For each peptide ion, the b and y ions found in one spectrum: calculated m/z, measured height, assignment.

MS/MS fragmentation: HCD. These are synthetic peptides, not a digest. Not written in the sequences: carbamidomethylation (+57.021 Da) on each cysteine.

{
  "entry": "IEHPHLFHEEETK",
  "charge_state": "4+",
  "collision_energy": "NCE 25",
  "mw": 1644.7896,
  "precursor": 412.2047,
  "ms2": {"147.113": [70, "y1"],"243.134": [90, "b2"],"248.160": [280, "y2"],"307.656": [30, "b5++"],"337.843": [20, "b8+++"],"377.203": [30, "y3"],"380.193": [80, "b3"],"380.858": [10, "b9+++"],"386.677": [120, "y6++"],"390.524": [20, "y9+++"],"422.875": [260, "y10+++"],"423.872": [50, "b10+++"],"460.211": [70, "y7++"],"466.886": [50, "b11+++"],"468.562": [520, "y11+++"],"500.569": [20, "b12+++"],"506.246": [400, "y4"],"511.576": [610, "y12+++"],"516.753": [90, "y8++"],"570.783": [20, "b9++"],"585.283": [180, "y9++"],"614.305": [40, "b5"],"633.809": [1000, "y10++"],"635.288": [130, "y5"],"699.826": [40, "b11++"],"772.347": [70, "y6"],"874.457": [20, "b7"],"919.416": [50, "y7"],"1032.500": [60, "y8"]}
}

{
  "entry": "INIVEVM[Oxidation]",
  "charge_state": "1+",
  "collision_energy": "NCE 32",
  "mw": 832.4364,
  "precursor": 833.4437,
  "ms2": {"166.053": [440, "y1"],"228.134": [1000, "b2"],"265.122": [330, "y2"],"341.218": [660, "b3"],"394.164": [30, "y3"],"440.287": [130, "b4"],"493.233": [60, "y4"],"569.329": [150, "b5"],"668.398": [30, "b6"]}
}

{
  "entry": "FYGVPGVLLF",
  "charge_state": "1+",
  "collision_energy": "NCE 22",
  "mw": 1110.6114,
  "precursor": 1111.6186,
  "ms2": {"368.160": [30, "b3"],"467.229": [60, "b4"],"548.344": [40, "y5"],"564.282": [30, "b5"],"621.303": [40, "b6"],"645.397": [1000, "y6"],"720.372": [200, "b7"],"744.465": [20, "y7"],"801.487": [20, "y8"],"833.456": [240, "b8"],"946.540": [360, "b9"]}
}

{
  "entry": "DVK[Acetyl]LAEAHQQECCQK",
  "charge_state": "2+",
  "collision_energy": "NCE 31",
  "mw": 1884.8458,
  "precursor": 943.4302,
  "ms2": {"147.113": [30, "y1"],"215.103": [30, "b2"],"385.208": [1000, "b3"],"435.202": [160, "y3"],"498.292": [210, "b4"],"559.229": [40, "y8++"],"569.329": [140, "b5"],"594.748": [50, "y9++"],"595.233": [220, "y4"],"659.269": [40, "y10++"],"694.788": [70, "y11++"],"698.372": [60, "b6"],"724.275": [140, "y5"],"751.330": [240, "y12++"],"769.409": [40, "b7"],"836.383": [410, "y13++"],"852.334": [170, "y6"],"885.917": [50, "y14++"],"906.468": [60, "b8"],"980.392": [120, "y7"],"1034.526": [70, "b9"],"1117.451": [440, "y8"],"1162.585": [40, "b10"],"1188.488": [400, "y9"],"1291.628": [60, "b11"],"1317.531": [330, "y10"],"1388.568": [390, "y11"],"1501.652": [180, "y12"]}
}

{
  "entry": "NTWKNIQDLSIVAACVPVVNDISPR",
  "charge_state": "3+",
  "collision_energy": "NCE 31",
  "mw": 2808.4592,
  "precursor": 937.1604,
  "ms2": {"175.119": [70, "y1"],"216.098": [40, "b2"],"272.172": [70, "y2"],"359.204": [80, "y3"],"402.177": [40, "b3"],"443.233": [10, "b7++"],"472.288": [110, "y4"],"498.777": [120, "y9++"],"500.746": [60, "b8++"],"530.272": [20, "b4"],"557.288": [60, "b9++"],"587.315": [30, "y5"],"600.804": [160, "b10++"],"644.315": [20, "b5"],"657.346": [20, "b11++"],"701.358": [90, "y6"],"706.880": [50, "b12++"],"742.399": [40, "b13++"],"757.399": [30, "b6"],"800.426": [100, "y7"],"885.458": [50, "b7"],"899.495": [30, "y8"],"996.547": [1000, "y9"],"1000.485": [50, "b8"],"1095.616": [110, "y10"],"1113.569": [20, "b9"],"1200.601": [80, "b10"],"1255.646": [170, "y11"],"1313.685": [60, "b11"],"1326.683": [110, "y12"],"1397.721": [100, "y13"],"1412.753": [20, "b12"],"1496.789": [40, "y14"]}
}

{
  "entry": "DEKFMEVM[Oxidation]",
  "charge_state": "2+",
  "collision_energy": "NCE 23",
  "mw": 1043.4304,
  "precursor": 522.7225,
  "ms2": {"166.053": [1000, "y1"],"245.077": [130, "b2"],"265.122": [820, "y2"],"373.172": [60, "b3"],"390.665": [10, "b6++"],"394.164": [100, "y3"],"440.199": [40, "b7++"],"520.240": [240, "b4"],"525.205": [70, "y4"],"651.281": [220, "b5"],"672.273": [100, "y5"],"780.323": [290, "b6"],"800.368": [230, "y6"],"879.392": [680, "b7"]}
}

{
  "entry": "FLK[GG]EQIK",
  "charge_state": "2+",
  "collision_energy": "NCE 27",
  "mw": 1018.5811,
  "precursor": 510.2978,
  "ms2": {"147.113": [170, "y1"],"260.197": [50, "y2"],"261.160": [210, "b2"],"380.222": [110, "y5++"],"388.255": [40, "y3"],"436.764": [220, "y6++"],"503.298": [110, "b3"],"517.298": [180, "y4"],"632.340": [40, "b4"],"759.436": [1000, "y5"],"872.520": [220, "y6"],"873.483": [160, "b6"]}
}

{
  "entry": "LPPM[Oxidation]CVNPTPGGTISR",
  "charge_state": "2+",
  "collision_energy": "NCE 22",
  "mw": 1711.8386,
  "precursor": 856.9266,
  "ms2": {"175.119": [20, "y1"],"211.144": [150, "b2"],"262.151": [20, "y2"],"308.197": [10, "b3"],"455.232": [30, "b4"],"615.263": [30, "b5"],"687.378": [230, "y7"],"714.331": [110, "b6"],"751.858": [670, "y14++"],"788.426": [20, "y8"],"800.385": [1000, "y15++"],"828.374": [180, "b7"],"885.479": [240, "y9"],"999.522": [140, "y10"],"1026.475": [110, "b9"],"1098.590": [20, "y11"],"1258.621": [30, "y12"],"1451.702": [10, "b14"],"1502.709": [260, "y14"]}
}

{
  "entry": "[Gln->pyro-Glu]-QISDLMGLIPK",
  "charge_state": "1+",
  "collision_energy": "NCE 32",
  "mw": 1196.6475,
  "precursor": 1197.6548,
  "ms2": {"147.113": [10, "y1"],"244.166": [180, "y2"],"357.250": [100, "y3"],"427.182": [120, "b4"],"470.334": [20, "y4"],"527.355": [60, "y5"],"540.266": [430, "b5"],"658.396": [30, "y6"],"671.307": [270, "b6"],"728.328": [1000, "b7"],"771.480": [50, "y7"],"841.412": [320, "b8"],"954.496": [70, "b9"]}
}

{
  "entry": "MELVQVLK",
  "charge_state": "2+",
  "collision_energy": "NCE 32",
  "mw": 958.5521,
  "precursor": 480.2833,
  "ms2": {"147.113": [190, "y1"],"260.197": [180, "y2"],"261.090": [790, "b2"],"350.242": [10, "y6++"],"359.265": [190, "y3"],"374.174": [130, "b3"],"473.243": [30, "b4"],"487.324": [260, "y4"],"586.392": [400, "y5"],"601.301": [20, "b5"],"699.476": [1000, "y6"],"828.519": [600, "y7"]}
}

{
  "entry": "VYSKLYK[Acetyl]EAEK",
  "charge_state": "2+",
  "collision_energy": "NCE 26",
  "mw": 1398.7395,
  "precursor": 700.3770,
  "ms2": {"147.113": [160, "y1"],"263.139": [290, "b2"],"276.155": [90, "y2"],"347.193": [140, "y3"],"350.171": [120, "b3"],"476.235": [130, "y4"],"478.266": [90, "b4"],"525.795": [230, "y8++"],"527.284": [40, "b8++"],"562.803": [10, "b9++"],"569.311": [1000, "y9++"],"591.350": [230, "b5"],"646.341": [240, "y5"],"650.843": [760, "y10++"],"754.413": [100, "b6"],"809.404": [710, "y6"],"922.488": [670, "y7"],"924.519": [80, "b7"],"1050.583": [180, "y8"],"1053.562": [80, "b8"],"1124.599": [80, "b9"],"1137.615": [680, "y9"],"1253.641": [150, "b10"],"1300.678": [50, "y10"]}
}

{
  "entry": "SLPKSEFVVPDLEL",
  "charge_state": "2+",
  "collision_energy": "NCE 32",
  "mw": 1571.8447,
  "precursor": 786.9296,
  "ms2": {"132.102": [50, "y1"],"201.123": [120, "b2"],"261.145": [100, "y2"],"298.176": [170, "b3"],"374.229": [90, "y3"],"426.271": [10, "b4"],"444.745": [30, "b8++"],"489.255": [10, "y4"],"494.279": [10, "b9++"],"513.303": [30, "b5"],"542.805": [20, "b10++"],"586.308": [1000, "y5"],"642.346": [60, "b6"],"685.377": [170, "y6"],"789.414": [110, "b7"],"888.483": [240, "b8"],"987.551": [550, "b9"],"1084.604": [10, "b10"],"1199.631": [130, "b11"],"1312.715": [30, "b12"],"1372.736": [20, "y12"]}
}